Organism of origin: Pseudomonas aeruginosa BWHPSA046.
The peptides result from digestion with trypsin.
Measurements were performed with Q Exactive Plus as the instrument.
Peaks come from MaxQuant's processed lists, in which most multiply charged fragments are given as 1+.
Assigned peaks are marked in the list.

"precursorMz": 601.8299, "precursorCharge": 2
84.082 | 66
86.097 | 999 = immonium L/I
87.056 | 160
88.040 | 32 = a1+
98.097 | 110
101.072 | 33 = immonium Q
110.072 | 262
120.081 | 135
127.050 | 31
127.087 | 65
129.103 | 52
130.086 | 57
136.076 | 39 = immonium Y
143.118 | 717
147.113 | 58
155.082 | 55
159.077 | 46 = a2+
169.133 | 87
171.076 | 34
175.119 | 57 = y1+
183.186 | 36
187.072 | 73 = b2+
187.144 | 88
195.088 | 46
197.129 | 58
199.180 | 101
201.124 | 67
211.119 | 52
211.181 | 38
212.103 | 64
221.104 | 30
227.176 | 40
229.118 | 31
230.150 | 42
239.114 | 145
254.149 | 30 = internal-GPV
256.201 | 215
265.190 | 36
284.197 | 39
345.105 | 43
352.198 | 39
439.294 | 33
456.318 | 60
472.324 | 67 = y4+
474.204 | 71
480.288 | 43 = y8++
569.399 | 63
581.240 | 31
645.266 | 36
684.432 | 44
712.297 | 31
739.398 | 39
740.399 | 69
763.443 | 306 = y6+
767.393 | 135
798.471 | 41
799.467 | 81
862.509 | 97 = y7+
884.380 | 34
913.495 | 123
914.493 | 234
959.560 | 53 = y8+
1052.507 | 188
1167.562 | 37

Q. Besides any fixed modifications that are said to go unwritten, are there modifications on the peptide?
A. No.

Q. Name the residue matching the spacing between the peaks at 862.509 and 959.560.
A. The interval measures 97.051 and matches proline (P), residue mass 97.053.

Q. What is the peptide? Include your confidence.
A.
#1 DAGPVYQALLR (very high, 99%)

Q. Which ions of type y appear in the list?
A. y1, y4, y6, y7 and y8.

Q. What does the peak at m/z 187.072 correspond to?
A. The peak at m/z 187.072 is b2+: the first 2 residues (DA), charge 1+.